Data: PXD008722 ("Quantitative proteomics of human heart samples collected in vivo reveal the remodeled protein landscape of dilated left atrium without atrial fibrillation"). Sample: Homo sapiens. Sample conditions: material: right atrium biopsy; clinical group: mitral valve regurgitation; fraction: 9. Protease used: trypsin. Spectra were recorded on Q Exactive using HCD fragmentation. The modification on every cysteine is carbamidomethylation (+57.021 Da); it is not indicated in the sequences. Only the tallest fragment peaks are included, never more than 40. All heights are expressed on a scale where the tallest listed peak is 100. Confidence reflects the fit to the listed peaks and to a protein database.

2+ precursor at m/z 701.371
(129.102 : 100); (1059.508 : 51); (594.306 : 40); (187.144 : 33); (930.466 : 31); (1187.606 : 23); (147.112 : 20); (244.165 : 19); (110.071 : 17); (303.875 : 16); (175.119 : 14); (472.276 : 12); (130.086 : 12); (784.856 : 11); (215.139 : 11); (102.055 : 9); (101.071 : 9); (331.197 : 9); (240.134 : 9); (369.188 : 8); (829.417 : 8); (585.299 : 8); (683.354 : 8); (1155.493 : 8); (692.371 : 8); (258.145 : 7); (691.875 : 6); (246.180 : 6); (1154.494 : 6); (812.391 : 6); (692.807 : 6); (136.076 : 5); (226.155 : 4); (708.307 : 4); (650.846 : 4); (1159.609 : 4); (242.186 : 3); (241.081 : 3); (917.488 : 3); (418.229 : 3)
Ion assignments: Q immonium 101.07 | E immonium 102.06 | y1-H2O 129.10 | y1-NH3 130.09 | y1 147.11 | a2 187.14 | b2 215.14 | y2-H2O 226.16 | int KE-H2O 240.13 | int LK 242.19 | y2 244.17 | int KE 258.15 | y3 331.20 | y4 418.23 | b4 472.28 | y10-H2O 2+ 585.30 | y10 2+ 594.31 | y11 2+ 650.85 | y6-H2O 683.35 | p-H2O 2+ 692.37 | y7-NH3 812.39 | y7 829.42 | y8 930.47 | y9 1059.51 | y10 1187.61
Candidate peptides:
1) TLKETQPWSSPK (secure, 99%)
Mods: none | Explained intensity: 79% | Cleavages seen: 9 of 11 | Protein: Neurofibromin (NF1, P21359) | Location: 2487-2498 | Observed mass: 1400.727 Da | Order not shown by the fragments: Q6-W8